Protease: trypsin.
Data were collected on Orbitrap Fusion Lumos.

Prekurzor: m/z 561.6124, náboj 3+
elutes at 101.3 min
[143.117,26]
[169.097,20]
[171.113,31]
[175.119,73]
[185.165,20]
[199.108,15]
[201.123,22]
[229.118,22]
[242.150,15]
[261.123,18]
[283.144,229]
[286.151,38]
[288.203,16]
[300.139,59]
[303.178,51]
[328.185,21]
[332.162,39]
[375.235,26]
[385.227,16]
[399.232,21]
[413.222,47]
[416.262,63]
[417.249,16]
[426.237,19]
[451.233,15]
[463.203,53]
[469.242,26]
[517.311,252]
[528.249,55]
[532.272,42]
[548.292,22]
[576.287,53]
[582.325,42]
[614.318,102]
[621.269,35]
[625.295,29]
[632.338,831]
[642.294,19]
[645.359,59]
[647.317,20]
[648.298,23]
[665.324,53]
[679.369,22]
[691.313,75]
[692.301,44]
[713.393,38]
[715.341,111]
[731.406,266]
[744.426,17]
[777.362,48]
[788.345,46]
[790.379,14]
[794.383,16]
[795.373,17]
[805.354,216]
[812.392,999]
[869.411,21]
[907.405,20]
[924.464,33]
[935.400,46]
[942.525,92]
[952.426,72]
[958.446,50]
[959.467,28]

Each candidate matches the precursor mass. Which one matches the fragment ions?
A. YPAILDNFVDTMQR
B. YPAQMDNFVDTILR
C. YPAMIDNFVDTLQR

Pick C, YPAMIDNFVDTLQR. Number of matched b and y ions: 4 for A, 4 for B and 13 for C.

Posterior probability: 99%
Identified fragments:
632.338	y5
731.406	y6
517.311	y4
805.354	b7
691.313	b6
175.119	y1
952.426	b8
416.262	y3
300.139	int PAM
528.249	int PAMID
463.203	b4
576.287	b5
303.178	y2
777.362	a7
413.222	int PAMI
935.400	b8-NH3
332.162	b3
286.151	y2-NH3
713.393	y6-H2O
229.118	int ID
548.292	a5
201.123	int ID-CO
399.232	y3-NH3
169.097	int PA
642.294	int PAMIDN
261.123	b2
242.150	int LQ